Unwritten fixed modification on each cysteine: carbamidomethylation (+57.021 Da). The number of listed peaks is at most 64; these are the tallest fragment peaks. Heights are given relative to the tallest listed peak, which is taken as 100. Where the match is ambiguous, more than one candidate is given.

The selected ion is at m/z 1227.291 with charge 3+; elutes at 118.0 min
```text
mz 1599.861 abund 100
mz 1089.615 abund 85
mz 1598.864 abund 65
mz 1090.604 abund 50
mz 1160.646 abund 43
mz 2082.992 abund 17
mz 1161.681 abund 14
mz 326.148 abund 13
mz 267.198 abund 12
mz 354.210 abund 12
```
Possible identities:
  YFNPIGAHESGLIGEDPNGIPNNLAPYISQVAVGR 0.60
Observed mass: 3678.851 Da
Marked peaks:
```text
mz 1599.861 abund 100 [y15 iso1]
mz 1089.615 abund 85 [y10]
mz 1598.864 abund 65 [y15]
mz 1090.604 abund 50 [?]
mz 1160.646 abund 43 [y11]
mz 2082.992 abund 17 [?]
mz 1161.681 abund 14 [?]
mz 326.148 abund 13 [int. PNN]
mz 267.198 abund 12 [?]
mz 354.210 abund 12 [?]
```

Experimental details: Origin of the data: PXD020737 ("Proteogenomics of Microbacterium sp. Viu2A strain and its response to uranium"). Sample: Microbacterium sp. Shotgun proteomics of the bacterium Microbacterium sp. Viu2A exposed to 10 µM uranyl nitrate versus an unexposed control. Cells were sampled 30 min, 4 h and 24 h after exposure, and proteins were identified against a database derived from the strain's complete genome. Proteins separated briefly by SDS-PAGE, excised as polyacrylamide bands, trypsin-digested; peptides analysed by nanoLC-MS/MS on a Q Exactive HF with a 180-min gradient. Sample details: strain: Viu2A. Protein cleavage by trypsin. MS used: Q Exactive HF.